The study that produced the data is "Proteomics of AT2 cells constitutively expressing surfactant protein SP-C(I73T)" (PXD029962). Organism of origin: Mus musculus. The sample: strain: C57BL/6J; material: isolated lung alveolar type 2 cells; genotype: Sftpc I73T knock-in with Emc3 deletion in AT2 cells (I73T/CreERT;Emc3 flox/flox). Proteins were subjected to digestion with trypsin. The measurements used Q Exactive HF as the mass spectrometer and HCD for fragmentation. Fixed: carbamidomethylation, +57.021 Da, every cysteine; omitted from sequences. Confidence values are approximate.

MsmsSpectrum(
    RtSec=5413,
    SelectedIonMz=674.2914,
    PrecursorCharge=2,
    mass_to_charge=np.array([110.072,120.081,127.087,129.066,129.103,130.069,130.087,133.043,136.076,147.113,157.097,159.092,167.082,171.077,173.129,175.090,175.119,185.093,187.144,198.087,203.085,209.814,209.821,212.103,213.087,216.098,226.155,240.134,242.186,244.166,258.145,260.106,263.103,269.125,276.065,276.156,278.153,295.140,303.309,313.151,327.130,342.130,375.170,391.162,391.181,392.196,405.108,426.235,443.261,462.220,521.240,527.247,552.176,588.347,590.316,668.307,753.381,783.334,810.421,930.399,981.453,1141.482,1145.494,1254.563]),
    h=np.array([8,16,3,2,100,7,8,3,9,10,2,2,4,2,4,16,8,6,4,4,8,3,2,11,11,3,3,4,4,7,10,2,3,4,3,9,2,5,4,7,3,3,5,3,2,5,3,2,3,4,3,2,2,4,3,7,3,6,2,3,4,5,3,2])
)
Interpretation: MAGSAFDFENMK
Probability correct: 99%
Also possible: n/a
Chemical formula: C58H86N14O19S2 | Calculated mass: 1346.5635 Da | Error: +3.5 ppm | Matched intensity: 50% | Bond coverage: 9 of 11 | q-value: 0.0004 | Protein: Rab GDP dissociation inhibitor alpha (Gdi1, P50396) | Location: 424-435 | Protein's organism: Mus musculus | Observed mass: 1346.568 Da | Stretches of unproven order: M1-A2, S4-A5
Ion assignments:
ion	m/z
y1-H2O	129.103
a2	175.090
immonium F	120.081
y1	147.113
y1-NH3	130.087
b2	203.085
y5	668.307
y6	783.334
y3	392.196
y3-NH3	375.170
internal AGS-H2O	198.087
y4	521.240
internal AGS	216.098
y7	930.399
y10	1145.494
internal FEN	391.162
b3	260.106
y2	278.153